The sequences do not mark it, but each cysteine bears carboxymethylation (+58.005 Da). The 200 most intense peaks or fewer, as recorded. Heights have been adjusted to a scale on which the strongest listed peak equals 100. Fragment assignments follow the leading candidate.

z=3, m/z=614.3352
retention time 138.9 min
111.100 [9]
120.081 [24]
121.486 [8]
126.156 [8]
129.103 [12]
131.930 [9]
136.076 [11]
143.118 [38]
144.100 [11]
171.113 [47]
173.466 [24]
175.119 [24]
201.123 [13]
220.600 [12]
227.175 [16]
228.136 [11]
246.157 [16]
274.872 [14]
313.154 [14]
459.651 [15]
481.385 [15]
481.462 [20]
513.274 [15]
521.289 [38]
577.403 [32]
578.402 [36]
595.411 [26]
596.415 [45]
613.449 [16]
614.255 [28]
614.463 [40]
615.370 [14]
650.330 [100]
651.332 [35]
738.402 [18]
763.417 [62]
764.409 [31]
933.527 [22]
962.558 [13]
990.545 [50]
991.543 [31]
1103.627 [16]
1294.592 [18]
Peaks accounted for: 175.119 y1; 246.157 y2; 521.289 y4; 650.330 y5; 763.417 y6; 933.527 y8; 990.545 y9; 1103.627 y10; 171.113 b2; 143.118 a2; 227.175 internal-LL; 228.136 internal-IGG; 313.154 internal-PSGA; 120.081 immonium F; 651.332 y5 iso1; 991.543 y9 iso1
Call: AVAPSPSGAIGGLLEQFAR
Reliability: 99%
Also possible: none
Modified residues: none; Elemental formula: C82H133N23O25; Calculated monoisotopic mass: 1839.9843 Da; Explained intensity: 51%; Bond coverage: 9 of 18; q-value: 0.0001; Organism: Homo sapiens; Neutral mass: 1839.984 Da; Residues whose order the peaks leave open: A1-V2, A3-A9, G12-L13, Q16-F17

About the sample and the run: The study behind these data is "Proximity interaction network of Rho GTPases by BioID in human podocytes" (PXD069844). Organism of origin: Homo sapiens. Experimental condition: material: immortalized podocytes, streptavidin pulldown; treatment: BioID bait Cdc42; genotype: wild type. Protein cleavage by trypsin. Measurements were performed with Orbitrap Fusion as the instrument.